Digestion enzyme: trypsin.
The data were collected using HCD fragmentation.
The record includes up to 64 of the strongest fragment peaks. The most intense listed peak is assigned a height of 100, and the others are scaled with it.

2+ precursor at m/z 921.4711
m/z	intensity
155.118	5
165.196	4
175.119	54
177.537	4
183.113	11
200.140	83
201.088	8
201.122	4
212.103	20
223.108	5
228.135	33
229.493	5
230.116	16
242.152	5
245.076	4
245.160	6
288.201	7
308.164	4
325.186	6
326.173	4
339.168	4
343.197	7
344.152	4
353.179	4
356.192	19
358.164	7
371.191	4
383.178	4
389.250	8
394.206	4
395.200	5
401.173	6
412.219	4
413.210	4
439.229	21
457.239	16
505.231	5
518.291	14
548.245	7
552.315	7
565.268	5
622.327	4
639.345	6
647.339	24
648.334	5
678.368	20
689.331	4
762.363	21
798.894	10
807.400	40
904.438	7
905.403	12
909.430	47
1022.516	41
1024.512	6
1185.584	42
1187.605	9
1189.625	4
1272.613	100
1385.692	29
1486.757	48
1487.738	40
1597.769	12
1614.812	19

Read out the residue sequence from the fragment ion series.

Precursor m/z 921.4711 at 2+ works out to 1840.928 Da neutral mass.

y ladder, starting at 19.018 for water plus a proton, read from the C-terminus:
y1 175.119: +156.101 = R
y2 288.201: +113.082 = L/I
y3 389.250: +101.049 = T
y4 518.291: +129.041 = E
y5 647.339: +129.048 = E
y6 762.363: +115.024 = D
y7 909.430: +147.067 = F
y8 1022.516: +113.086 = L/I
y9 1185.584: +163.068 = Y
y10 1272.613: +87.029 = S
y11 1385.692: +113.079 = L/I
y12 1486.757: +101.065 = T
y13 1614.812: +128.055 = Q
What is left from the last y ion to MH+: 227.12 = possibly A + R, or L/I + N, or Q + V (order not shown)

With a proton (1.007) as the starting point, the b ladder from the N-terminus reads:
b2 228.135: +227.128 = possibly A + R, or L/I + N, or Q + V (order not shown)
b3 356.192: +128.057 = Q
b4 457.239: +101.047 = T

So far the sequence reads [gap 227.128]QTLSYLFDEETLR, with masses in place of the unread parts. Any L could be I.

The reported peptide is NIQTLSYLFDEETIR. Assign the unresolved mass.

227.128 Da is NI, whose residues add up to 227.127.
The peptide's calculated mass is 1840.921 Da.

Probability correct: 0.99
Peaks accounted for: 1272.613 y10; 200.140 a2; 175.119 y1; 1486.757 y12; 909.430 y7; 1185.584 y9; 1022.516 y8; 228.135 b2; 1385.692 y11; 647.339 y5; 439.229 b4-H2O; 762.363 y6; 212.103 int. QT-H2O; 1614.812 y13; 356.192 b3; 230.116 int. QT; 457.239 b4; 518.291 y4; 1597.769 y13-NH3; 183.113 int. LS-H2O; 798.894 y13-H2O²⁺; 389.250 y3; 343.197 int. IQT; 552.315 b5-H2O; 288.201 y2; 639.345 b6-H2O; 325.186 int. IQT-H2O; 242.152 int. IQ; 505.231 int. LFDE; 201.122 int. LS; 245.076 int. DE; 339.168 b3-NH3